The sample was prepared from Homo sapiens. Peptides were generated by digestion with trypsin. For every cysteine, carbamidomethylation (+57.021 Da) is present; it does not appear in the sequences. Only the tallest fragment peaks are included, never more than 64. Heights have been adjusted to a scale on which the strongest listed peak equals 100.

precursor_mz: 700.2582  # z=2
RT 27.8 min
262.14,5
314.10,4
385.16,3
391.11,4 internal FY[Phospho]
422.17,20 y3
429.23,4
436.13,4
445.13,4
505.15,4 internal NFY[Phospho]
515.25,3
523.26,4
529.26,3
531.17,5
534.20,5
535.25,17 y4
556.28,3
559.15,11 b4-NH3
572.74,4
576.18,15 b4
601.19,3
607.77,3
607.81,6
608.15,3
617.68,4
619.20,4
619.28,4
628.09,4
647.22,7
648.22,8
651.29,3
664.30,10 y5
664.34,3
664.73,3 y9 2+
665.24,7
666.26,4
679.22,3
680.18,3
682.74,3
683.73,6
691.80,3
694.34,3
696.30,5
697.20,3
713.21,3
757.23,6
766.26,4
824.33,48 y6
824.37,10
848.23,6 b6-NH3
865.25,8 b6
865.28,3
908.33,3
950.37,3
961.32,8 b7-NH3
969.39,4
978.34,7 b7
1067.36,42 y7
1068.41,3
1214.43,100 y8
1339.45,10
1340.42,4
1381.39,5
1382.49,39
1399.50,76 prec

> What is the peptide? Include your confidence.
* ANFY[Phospho]CELCDK [0.99]

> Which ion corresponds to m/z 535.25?
The m/z 535.25 peak is y4, meaning the last 4 residues (LCDK), charge 1+.

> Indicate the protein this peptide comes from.
Zinc finger protein 804A (ZNF804A, Q7Z570), residues 55 to 64 (shared; other genes: 2).

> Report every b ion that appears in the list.
b4, b6 and b7.